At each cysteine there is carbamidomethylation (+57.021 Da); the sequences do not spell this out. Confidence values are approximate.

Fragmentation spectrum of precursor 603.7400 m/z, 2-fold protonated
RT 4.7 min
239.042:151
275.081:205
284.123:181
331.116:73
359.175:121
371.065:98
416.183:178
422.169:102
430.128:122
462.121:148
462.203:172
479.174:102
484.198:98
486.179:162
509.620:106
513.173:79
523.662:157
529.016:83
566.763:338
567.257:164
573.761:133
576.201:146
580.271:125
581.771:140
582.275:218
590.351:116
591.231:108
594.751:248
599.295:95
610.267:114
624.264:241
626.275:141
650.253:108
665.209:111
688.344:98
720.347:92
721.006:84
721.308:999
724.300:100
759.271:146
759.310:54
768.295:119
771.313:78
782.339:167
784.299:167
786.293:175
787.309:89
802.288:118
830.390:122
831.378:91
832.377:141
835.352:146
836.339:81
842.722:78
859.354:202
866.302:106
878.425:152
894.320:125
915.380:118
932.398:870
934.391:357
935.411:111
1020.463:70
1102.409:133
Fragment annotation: 422.169 [y3 +DCK], 624.264 [y5 +TT], 721.308 [y6 +P], 835.352 [y7 +N], 932.398 [y8 +P], 275.081 [b2 +NC], 486.179 [b4 +PN], 915.380 [y8-NH3], 768.295 [b7-NH3], 594.751 [prec-H2O^2], 626.275 [int PNPTTD]
Assignment: NCPNPTTDCK
How sure: 99%
Other candidates: none
Elemental formula: C46H75N15O19S2
Calculated mass: 1205.4805 Da
Precursor error: -12.5 ppm
Share of listed intensity explained: 33%
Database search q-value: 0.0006
Measured neutral mass: 1205.465 Da
Specificity: one end was not made by the enzyme
Stretches of unproven order: N1-C2, D8-K10

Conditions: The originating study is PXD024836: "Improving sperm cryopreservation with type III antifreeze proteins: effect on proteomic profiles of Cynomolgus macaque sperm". The sample: organism: Macaca fascicularis; material: sperm. The proteins were cleaved with trypsin. MS instrument: timsTOF Pro.